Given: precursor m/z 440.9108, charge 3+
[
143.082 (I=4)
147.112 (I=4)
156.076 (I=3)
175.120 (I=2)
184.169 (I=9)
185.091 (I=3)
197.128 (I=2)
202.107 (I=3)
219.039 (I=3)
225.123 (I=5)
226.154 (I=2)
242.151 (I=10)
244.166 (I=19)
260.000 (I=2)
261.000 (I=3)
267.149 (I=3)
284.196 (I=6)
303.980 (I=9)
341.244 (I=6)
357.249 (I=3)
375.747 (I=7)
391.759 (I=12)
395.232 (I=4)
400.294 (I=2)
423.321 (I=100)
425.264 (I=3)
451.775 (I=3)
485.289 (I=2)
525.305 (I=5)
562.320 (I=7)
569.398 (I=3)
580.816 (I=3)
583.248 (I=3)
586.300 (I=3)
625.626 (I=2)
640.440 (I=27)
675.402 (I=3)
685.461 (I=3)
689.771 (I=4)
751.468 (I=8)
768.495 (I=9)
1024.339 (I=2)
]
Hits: {"AAEFNLLHHLR": "90%"}
Modified residues: none
Elemental formula: C60H93N19O15
Calculated monoisotopic mass: 1319.7099 Da
Error: +0.5 ppm
Backbone bonds with an ion: 7 of 10
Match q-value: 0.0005
Residues whose order the peaks leave open: N5-L6, H9-L10
Labelled peaks: 562.320: y4; 525.305: y8^2+; 143.082: b2; 580.816: y9-18^2+; 675.402: y5; 425.264: y3; 451.775: y7^2+; 175.120: y1

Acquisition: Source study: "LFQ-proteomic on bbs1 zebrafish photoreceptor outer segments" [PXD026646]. The biological material was derived from Danio rerio. Sample conditions: material: photoreceptor outer segments (retina); genotype: bbs1 knockout; time: adult, 5 months; extract: sucrose gradient enriched outer segments. The digestion used trypsin. Note that the data were acquired on Q Exactive HF with HCD fragmentation.